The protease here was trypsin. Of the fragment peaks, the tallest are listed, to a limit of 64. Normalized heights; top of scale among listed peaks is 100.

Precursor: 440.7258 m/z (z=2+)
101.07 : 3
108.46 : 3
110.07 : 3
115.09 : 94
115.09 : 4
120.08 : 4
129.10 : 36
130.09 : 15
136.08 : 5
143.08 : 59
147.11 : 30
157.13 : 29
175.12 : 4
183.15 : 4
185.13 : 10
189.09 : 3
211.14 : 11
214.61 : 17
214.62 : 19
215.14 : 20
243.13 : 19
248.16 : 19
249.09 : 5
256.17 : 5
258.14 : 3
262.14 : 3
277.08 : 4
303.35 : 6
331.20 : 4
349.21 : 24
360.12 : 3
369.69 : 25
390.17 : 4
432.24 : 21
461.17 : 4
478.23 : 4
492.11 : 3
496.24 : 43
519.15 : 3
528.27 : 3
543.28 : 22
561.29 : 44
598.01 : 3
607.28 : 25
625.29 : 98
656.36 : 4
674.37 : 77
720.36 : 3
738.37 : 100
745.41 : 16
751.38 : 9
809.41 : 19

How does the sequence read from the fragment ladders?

The 2+ precursor ion, m/z 440.7258, has neutral mass 879.437 Da.

y-ion ladder, read starting at the C-terminus, from H2O plus a proton (19.018):
y1 147.11: +128.09 = K
y2 248.16: +101.05 = T
y3 349.21: +101.05 = T
y4 496.24: +147.03 = M(+15.99)
y5 625.29: +129.05 = E
y6 738.37: +113.08 = L/I
y7 809.41: +71.04 = A
End of the y ladder to MH+: 71.03 = A

b series, N-terminal residue first, counted from a proton (1.007):
b2 143.08: +142.07 = perhaps A + A
b3 256.17: +113.09 = L/I

AALEM(ox)TTK is the matched peptide, and its calculated mass is 879.437 Da. The mass differences alone cannot distinguish L from I.

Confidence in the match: 99%
Identified fragments:
ion	m/z
y1	147.11
y2	248.16
y3	349.21
y4	496.24
y5	625.29
y6	738.37
y6^2	369.69
y7	809.41
b2	143.08
b3	256.17
y1-H2O	129.10
y1-NH3	130.09
y3-H2O	331.20
y4-CH4SO	432.24
y4-H2O	478.23
y5-CH4SO	561.29
y5-H2O	607.28
y6-CH4SO	674.37
y6-H2O	720.36
y7-CH4SO	745.41
a2	115.09
internal-AL-CO	157.13
internal-AL	185.13
internal-LE-CO	215.14
internal-LE	243.13
internal-M(ox)T	249.09
internal-EM(ox)	277.08
internal-LEM(ox)	390.17